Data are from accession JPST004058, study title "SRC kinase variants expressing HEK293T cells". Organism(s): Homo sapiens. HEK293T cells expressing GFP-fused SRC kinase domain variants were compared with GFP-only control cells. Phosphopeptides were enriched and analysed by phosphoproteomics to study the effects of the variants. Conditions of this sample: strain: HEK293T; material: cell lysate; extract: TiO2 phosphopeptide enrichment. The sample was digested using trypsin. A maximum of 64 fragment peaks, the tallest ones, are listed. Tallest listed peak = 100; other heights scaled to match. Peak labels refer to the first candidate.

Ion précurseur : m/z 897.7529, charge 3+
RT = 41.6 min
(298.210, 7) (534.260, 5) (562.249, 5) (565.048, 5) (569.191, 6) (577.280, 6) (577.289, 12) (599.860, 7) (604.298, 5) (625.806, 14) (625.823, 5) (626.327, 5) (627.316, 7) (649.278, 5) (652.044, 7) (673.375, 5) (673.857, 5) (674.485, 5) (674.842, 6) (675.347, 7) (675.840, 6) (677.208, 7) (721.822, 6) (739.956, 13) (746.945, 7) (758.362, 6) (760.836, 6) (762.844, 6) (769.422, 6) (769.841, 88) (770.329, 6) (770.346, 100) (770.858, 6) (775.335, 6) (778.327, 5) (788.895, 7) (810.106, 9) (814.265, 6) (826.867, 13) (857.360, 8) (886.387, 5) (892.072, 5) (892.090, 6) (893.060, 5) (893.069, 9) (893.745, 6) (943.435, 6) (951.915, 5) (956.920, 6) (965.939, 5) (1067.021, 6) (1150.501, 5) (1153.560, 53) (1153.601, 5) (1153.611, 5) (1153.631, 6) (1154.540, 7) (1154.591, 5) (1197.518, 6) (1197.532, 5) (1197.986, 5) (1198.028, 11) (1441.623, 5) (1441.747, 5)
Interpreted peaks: 562.249 = y(4)+; 649.278 = y(5)+ +S; 1441.623 = y(11)+; 769.841 = y(12)++ +P; 826.867 = y(13)++ +N; 951.915 = y(15)++ +SY; 1197.518 = y(20)++; 298.210 = b(3)+ +LAL; 1153.560 = b(11)+; 577.289 = b(11)++; 625.806 = b(12)++ +P; 760.836 = y(12)-H2O++; 956.920 = b(17)-NH3++; 892.072 = parent-NH3+++; 770.346 = y(12)++ M+1; 1198.028 = y(20)++ M+1
Top hit: LALPGHAESYNPPPEY[+79.9663]LLSEEER
Posterior probability: 0.90
Modified residues: phosphorylation on Y16
Elemental formula: C117H176N29O42P
Backbone bonds with an ion: 7 of 22
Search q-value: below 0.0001
Species: Homo sapiens